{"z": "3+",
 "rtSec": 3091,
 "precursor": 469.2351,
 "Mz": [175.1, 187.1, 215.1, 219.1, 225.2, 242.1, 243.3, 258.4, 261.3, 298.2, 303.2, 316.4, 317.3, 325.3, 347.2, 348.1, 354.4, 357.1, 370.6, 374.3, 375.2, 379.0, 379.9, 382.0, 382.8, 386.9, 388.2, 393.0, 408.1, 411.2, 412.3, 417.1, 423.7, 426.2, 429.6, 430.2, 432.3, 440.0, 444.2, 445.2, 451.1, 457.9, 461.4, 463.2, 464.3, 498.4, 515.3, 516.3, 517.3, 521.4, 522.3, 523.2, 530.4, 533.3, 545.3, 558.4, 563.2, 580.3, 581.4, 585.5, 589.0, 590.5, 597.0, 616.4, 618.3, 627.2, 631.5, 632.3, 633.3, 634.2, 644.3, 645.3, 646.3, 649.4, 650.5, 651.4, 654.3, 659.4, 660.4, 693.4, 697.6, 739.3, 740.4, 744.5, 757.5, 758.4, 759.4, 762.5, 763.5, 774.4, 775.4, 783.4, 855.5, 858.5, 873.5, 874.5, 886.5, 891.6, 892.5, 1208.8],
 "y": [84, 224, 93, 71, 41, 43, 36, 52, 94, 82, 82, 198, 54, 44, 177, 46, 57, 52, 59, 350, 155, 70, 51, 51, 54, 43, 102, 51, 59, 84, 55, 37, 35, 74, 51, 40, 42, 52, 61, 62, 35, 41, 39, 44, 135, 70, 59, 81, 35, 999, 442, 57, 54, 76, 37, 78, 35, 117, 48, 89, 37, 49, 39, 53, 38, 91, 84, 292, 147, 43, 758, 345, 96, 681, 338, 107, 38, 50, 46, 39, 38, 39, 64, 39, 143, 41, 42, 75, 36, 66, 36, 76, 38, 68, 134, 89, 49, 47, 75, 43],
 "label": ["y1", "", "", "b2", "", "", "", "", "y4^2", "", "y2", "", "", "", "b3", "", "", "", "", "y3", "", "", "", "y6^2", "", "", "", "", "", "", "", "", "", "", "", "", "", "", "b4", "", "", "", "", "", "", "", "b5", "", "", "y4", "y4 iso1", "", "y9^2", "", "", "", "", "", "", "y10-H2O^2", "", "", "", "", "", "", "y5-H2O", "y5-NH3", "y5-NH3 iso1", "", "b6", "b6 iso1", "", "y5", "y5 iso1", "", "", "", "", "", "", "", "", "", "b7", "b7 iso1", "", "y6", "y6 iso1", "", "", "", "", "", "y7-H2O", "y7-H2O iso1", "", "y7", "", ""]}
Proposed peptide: AM[Oxidation]QPAEIQFAQR
Chance of being right: 0.99
Alternative assignments: none
Error: +1.1 ppm | Bond coverage: 10 of 11 | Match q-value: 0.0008 | Species: Homo sapiens | Neutral mass: 1404.683 Da | Specificity: one end was not made by the enzyme

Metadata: Organism of origin: Homo sapiens. Sample conditions: strain: HEK293 Flp-In T-REx; material: centrosome-nucleus complexes; extract: streptavidin pull-down (BioID). The protease used was trypsin. The instrument in this experiment was Orbitrap Fusion; ions were fragmented by CID. Expect fragment mass errors of up to 0.5 m/z.